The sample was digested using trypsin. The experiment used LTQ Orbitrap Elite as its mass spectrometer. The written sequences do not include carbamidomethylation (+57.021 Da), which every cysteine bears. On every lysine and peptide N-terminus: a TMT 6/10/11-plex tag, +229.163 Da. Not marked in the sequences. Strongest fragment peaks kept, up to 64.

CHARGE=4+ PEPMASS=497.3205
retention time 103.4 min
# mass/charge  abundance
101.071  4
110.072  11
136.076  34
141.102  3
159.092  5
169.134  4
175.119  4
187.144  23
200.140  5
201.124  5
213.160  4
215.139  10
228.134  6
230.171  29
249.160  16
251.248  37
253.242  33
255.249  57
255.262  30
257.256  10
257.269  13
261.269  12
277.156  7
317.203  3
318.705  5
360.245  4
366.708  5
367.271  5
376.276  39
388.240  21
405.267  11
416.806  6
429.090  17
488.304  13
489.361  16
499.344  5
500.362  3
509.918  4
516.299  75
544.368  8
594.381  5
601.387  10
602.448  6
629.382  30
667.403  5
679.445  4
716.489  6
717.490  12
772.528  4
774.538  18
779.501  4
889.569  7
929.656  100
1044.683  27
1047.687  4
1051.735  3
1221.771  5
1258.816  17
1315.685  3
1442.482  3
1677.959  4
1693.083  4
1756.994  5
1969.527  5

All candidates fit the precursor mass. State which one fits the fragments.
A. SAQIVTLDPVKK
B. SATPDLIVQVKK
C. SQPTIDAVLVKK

A, namely SAQIVTLDPVKK.

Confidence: confident, 99%
Fragment matches:
- y(1), 376.276
- y(2)^2+, 367.271
- y(3)^2+, 416.806
- y(4), 929.656
- y(5), 1044.683
- y(7), 1258.816
- y(8)^2+, 679.445
- b(1), 317.203
- b(2), 388.240
- b(3), 516.299
- b(4), 629.382
- a(2), 360.245
- a(3), 488.304
- a(4), 601.387
- immonium Q, 101.071
- intact tag, 230.171